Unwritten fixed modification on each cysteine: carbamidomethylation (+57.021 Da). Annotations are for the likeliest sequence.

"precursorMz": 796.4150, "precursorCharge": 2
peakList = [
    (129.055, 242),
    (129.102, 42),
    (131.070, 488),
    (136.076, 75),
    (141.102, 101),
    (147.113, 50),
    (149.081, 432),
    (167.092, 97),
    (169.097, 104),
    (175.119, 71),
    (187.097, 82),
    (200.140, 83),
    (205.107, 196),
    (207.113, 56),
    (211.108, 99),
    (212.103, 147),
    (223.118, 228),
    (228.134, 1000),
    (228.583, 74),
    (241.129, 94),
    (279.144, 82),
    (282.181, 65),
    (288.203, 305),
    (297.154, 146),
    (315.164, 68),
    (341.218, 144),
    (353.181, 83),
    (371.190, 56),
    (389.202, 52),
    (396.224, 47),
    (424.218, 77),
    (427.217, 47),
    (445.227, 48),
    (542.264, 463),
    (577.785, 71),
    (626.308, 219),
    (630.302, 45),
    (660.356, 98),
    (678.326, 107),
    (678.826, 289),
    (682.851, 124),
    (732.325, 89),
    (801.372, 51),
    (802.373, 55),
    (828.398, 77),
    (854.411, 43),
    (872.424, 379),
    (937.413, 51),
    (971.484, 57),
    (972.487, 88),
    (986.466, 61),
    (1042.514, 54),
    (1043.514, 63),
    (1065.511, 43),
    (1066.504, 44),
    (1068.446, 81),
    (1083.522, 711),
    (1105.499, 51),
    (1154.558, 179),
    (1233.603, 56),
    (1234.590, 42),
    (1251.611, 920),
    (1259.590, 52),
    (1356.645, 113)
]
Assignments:
- 129.102: y1-H2O
- 136.076: imm Y
- 141.102: internal-PA-CO
- 147.113: y1
- 169.097: internal-PA
- 200.140: a2
- 211.108: b2-NH3
- 212.103: internal-PN
- 228.134: b2
- 282.181: internal-LPA
- 341.218: b3
- 396.224: internal-NLPA
- 424.218: y4
- 542.264: y10^2
- 577.785: y11^2
- 626.308: y12^2
- 682.851: y13^2
- 854.411: y8-H2O
- 872.424: y8
- 986.466: y9
- 1065.511: y10-H2O
- 1066.504: y10-NH3
- 1083.522: y10
- 1154.558: y11
- 1233.603: y12-H2O
- 1234.590: y12-NH3
- 1251.611: y12
Best match: INLPAPNPDHVGGYK (confident)
Modified residues: none
Molecular formula: C72H110N20O21
Precursor mass error: +0.0 ppm
Share of listed intensity explained: 55%
Backbone bonds with an ion: 8 of 14
Protein: Electrogenic aspartate/glutamate antiporter SLC25A13, mitochondrial (SLC25A13, Q9UJS0)
Position in protein: 627-641
Organism: Homo sapiens
Order taken from the database: I1-N2, P8-V11, G12-Y14

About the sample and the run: Origin (species): Homo sapiens. The study characterises the protein content of stress granules in a neural human cell model carrying wild-type FUS or the ALS-linked FUS P525L mutant. Stress granules induced by arsenite were immunoprecipitated through GFP-tagged G3BP1, with beads-only controls, in triplicate. Cleavage enzyme: trypsin. Spectra were acquired by HCD fragmentation; the instrument was Orbitrap Exploris 480.